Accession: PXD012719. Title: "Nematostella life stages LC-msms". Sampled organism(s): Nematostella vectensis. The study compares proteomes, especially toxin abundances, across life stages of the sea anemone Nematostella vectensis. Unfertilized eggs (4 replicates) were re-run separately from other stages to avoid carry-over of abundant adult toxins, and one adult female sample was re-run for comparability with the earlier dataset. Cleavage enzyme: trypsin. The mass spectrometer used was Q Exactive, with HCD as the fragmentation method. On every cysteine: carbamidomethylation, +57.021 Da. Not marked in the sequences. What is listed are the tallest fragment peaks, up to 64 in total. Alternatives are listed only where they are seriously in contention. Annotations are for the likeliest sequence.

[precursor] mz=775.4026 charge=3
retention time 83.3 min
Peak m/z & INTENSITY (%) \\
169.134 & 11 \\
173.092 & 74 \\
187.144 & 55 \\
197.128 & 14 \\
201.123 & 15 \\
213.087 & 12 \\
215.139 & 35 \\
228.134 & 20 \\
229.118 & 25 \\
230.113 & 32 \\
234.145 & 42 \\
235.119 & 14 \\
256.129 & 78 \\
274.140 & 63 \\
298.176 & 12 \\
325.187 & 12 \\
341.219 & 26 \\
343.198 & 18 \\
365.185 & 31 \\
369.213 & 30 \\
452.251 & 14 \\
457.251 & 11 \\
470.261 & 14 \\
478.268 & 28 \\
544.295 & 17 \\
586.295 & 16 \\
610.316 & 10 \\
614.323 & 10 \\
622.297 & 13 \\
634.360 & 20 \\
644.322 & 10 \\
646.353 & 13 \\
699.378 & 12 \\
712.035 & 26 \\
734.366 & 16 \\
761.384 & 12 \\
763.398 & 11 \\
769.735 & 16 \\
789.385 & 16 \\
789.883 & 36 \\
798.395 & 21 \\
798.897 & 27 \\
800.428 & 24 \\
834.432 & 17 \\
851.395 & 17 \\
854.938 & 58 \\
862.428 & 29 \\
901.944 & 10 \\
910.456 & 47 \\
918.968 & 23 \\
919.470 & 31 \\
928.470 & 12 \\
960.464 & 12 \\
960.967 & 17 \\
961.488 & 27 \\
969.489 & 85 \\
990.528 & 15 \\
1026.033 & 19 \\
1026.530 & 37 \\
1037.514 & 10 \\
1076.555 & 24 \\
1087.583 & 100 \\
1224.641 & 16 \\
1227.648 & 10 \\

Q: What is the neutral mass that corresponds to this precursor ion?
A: 2323.186 Da, calculated as (m/z − 1.00728) × 3.

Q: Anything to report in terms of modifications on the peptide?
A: Negative.

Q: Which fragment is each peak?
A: 234.15 y2 +SK; 365.19 y3 +M; 478.27 y4 +L; 634.36 y6 +GV; 763.40 y7 +E; 834.43 y8 +A; 990.53 y10 +GV; 1087.58 y11 +P; 544.30 y11++; 1224.64 y12 +H; 734.37 y14++ +NE; 798.40 y15++ +Q; 854.94 y16++ +L; 918.97 y17++ +Q; 969.49 y18++ +T; 1026.03 y19++ +L; 1076.56 y20++ +T; 173.09 b2 +TA; 274.14 b3 +T; 789.39 y15-H2O++; 789.88 y15-NH3++; 910.46 y17-NH3++; 256.13 b3-H2O; 369.21 b4-H2O; 470.26 b5-H2O; 1037.51 b20-NH3++; 187.14 TL-CO internal; 197.13 TL-H2O internal; 215.14 TL internal; 228.13 GVA internal; 230.11 TQ internal; 235.12 HP internal; 325.19 PGVA internal; 343.20 LTQ internal; 798.90 y15++ isotope; 919.47 y17++ isotope; 1026.53 y19++ isotope

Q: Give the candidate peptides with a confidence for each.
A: {"TATLTQLQNEHPGVAEGVLMSK": "firm, 99%"}

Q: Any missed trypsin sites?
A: Missed sites: 0.